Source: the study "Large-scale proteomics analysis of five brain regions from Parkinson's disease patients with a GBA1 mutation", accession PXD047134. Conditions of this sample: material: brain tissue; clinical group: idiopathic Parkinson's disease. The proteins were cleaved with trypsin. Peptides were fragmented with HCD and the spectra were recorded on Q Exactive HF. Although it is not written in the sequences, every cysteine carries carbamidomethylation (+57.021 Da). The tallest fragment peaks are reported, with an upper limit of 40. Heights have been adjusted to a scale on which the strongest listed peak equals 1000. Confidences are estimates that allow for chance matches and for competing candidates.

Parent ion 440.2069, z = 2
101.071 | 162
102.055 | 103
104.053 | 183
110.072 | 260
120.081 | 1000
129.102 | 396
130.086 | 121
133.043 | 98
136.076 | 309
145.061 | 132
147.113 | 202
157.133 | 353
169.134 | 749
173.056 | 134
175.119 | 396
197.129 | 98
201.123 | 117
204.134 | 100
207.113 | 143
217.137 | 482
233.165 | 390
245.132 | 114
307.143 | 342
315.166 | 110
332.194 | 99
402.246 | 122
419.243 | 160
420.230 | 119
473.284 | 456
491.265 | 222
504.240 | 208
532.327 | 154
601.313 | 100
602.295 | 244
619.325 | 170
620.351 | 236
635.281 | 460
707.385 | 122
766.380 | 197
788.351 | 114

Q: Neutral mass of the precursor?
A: The neutral mass is 878.399 Da, from (m/z − 1.00728) × 2.

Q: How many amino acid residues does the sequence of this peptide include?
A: It contains 8 residues.

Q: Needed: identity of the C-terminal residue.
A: Lysine, written K.

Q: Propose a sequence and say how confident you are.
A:
#1 LMMGDQGK | 99%

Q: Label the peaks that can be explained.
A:
101.071	immonium Q
104.053	immonium M
129.102	y1-H2O
130.086	y1-NH3
147.113	y1
204.134	y2
217.137	a2
245.132	b2
315.166	y3-NH3
332.194	y3
504.240	y5
635.281	y6